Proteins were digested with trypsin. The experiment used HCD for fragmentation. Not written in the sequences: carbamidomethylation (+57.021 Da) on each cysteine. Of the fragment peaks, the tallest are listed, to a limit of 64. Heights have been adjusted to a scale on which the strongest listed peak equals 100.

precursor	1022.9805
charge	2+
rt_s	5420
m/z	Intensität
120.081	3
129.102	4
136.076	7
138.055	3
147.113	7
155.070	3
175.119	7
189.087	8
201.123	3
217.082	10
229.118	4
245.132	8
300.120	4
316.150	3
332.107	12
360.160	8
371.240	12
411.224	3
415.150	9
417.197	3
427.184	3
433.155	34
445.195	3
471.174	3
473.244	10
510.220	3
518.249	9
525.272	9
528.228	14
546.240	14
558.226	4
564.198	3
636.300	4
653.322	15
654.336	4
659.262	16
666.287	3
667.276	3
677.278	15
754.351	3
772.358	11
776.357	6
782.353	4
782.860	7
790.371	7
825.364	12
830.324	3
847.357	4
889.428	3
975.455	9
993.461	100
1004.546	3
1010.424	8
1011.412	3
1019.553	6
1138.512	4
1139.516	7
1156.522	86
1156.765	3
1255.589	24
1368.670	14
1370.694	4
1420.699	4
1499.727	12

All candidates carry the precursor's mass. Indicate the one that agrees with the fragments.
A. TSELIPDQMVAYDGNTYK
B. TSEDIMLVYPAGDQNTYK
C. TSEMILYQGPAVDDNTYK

Best fit: B
Matched ions (b and y): 4 for A, 16 for B and 4 for C.

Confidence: 0.99
Fragment ions:
129.102 → y1-H2O
136.076 → imm. Y
147.113 → y1
189.087 → b2
201.123 → int DI-CO
217.082 → int SE
229.118 → int DI
245.132 → int IM
300.120 → b3-H2O
332.107 → int SED
360.160 → int DIM
411.224 → y3
415.150 → b4-H2O
433.155 → b4
445.195 → int SEDI
473.244 → int DIML
525.272 → y4
528.228 → b5-H2O
546.240 → b5
636.300 → y5-NH3
653.322 → y5
659.262 → b6-H2O
677.278 → b6
772.358 → b7-H2O
790.371 → b7
825.364 → y7
889.428 → b8
975.455 → y9-H2O
993.461 → y9
1138.512 → y10-H2O
1139.516 → y10-NH3
1156.522 → y10
1255.589 → y11
1368.670 → y12
1499.727 → y13